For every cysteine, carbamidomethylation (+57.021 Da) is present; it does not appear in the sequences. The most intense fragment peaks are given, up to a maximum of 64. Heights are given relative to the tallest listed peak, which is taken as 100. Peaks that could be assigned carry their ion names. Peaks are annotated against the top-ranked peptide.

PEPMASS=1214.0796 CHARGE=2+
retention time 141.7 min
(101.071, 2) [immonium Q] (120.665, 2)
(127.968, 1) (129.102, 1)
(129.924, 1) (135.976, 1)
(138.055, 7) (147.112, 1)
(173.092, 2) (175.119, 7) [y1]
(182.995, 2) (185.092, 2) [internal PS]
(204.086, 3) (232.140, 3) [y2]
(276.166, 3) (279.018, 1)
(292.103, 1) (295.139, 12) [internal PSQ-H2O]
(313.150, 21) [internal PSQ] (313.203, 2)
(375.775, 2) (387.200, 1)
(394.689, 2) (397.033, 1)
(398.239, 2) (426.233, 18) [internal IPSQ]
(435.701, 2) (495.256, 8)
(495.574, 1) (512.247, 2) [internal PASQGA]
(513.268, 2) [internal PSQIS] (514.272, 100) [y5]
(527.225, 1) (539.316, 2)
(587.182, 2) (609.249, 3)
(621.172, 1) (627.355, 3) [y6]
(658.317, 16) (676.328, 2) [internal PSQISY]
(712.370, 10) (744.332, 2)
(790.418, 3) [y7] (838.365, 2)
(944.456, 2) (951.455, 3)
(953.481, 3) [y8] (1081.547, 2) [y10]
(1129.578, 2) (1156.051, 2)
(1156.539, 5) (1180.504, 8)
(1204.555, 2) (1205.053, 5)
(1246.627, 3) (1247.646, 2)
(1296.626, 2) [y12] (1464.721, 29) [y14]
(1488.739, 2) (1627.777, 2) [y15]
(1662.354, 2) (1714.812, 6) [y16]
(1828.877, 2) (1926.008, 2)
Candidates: {"[Carbamyl]-MIPSQISYPASQGAYYIPGQGR": "90%"}
Modifications: carbamylation on the N-terminus
Chemical formula: C108H163N29O33S
Precursor mass error: -10.0 ppm
Observed mass: 2426.145 Da

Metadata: Species of origin: Homo sapiens. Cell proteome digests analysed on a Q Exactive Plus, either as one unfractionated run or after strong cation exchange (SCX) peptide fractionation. Conditions of this sample: method: strong cation exchange fractionation; extract: strong cation exchange peptide fraction; fraction: SCX fraction 3. MS2 fragmentation method: HCD.